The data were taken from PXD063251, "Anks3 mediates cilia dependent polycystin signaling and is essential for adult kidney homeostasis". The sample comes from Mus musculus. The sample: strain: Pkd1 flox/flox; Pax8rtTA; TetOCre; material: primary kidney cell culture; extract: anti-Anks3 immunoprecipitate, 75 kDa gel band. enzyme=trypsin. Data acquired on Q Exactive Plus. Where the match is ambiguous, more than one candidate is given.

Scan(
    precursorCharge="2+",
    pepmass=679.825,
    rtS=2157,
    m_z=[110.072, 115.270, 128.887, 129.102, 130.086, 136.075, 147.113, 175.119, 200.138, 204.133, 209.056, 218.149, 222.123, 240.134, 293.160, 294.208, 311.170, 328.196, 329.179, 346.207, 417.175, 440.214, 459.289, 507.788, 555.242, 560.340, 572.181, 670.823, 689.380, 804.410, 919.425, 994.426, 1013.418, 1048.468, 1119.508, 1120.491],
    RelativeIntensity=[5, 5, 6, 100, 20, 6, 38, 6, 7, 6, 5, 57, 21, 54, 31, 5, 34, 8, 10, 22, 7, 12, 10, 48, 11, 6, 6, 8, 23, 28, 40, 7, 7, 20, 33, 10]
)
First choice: (pyro)-QKAEDDETLQAK
Reliability: firm
Mods: cyclisation to pyroglutamate on the N-terminus | Molecular formula: C56H91N15O24 | Backbone bonds with an ion: 10 of 11 | Source protein: Treacle protein (Tcof1, O08784) | Residues: 63-74 | Neutral mass: 1357.635 Da
Peak annotations:
ion	m/z
y1-H2O	129.10
y2	218.15
b2	240.13
y8	919.43
y1	147.11
b3	311.17
y10	1119.51
b3-H2O	293.16
y7	804.41
y6	689.38
y3	346.21
b2-H2O	222.12
y1-NH3	130.09
y9	1048.47
b4	440.21
b5	555.24
y3-NH3	329.18
y4	459.29
prec-H2O++	670.82
y3-H2O	328.20
y2-H2O	200.14
y5	560.34